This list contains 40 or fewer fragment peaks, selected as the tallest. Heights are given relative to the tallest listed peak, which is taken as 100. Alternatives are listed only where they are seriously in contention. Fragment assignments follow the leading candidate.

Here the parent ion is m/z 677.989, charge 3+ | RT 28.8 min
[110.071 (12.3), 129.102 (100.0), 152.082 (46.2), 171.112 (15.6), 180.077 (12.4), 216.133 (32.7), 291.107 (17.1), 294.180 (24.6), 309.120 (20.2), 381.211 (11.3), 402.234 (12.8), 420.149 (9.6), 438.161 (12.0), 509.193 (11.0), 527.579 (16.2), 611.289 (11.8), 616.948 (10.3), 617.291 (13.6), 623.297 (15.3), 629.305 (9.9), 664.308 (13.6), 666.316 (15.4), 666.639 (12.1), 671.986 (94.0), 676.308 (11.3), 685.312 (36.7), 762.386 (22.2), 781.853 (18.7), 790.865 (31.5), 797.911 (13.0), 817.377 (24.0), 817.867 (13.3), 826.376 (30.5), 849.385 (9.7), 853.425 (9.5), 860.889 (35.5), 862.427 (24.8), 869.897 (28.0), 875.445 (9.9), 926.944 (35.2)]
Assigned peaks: 294.18 -> y2 +KF | 381.21 -> y3 +S | 762.39 -> y14^2+ | 797.91 -> y15^2+ +A | 862.43 -> y16^2+ +E | 926.94 -> y17^2+ +E | 180.08 -> b1 +(ac)-H | 309.12 -> b2 +E | 438.16 -> b3 +E | 509.19 -> b4 +A | 685.31 -> b12^2+ | 790.87 -> b14^2+ +PN | 826.38 -> b15^2+ +A | 869.90 -> b16^2+ +S | 853.43 -> y16-H2O^2+ | 291.11 -> b2-H2O | 420.15 -> b3-H2O | 676.31 -> b12-H2O^2+ | 781.85 -> b14-H2O^2+ | 817.38 -> b15-H2O^2+ | 817.87 -> b15-NH3^2+ | 860.89 -> b16-H2O^2+ | 152.08 -> a1 | 671.99 -> precursor-H2O^3+ | 216.13 -> int(SK) | 110.07 -> immonium H
Proposed peptides: {"(ac)-HEEAPGHRPTTNPNASKF": "highly likely, 90%"}
PTMs: acetylation on the N-terminus | Molecular formula: C87H130N28O29 | Calculated mass: 2030.9559 Da | Share of listed intensity explained: 71% | Protein: Cysteine and glycine-rich protein 1 (CSRP1, P21291) | Organism: Homo sapiens | Observed mass: 2030.945 Da | Residues whose order the peaks leave open: P5-N12, P13-N14, K17-F18

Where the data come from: The sample derives from Homo sapiens. Note that fragmentation was by HCD.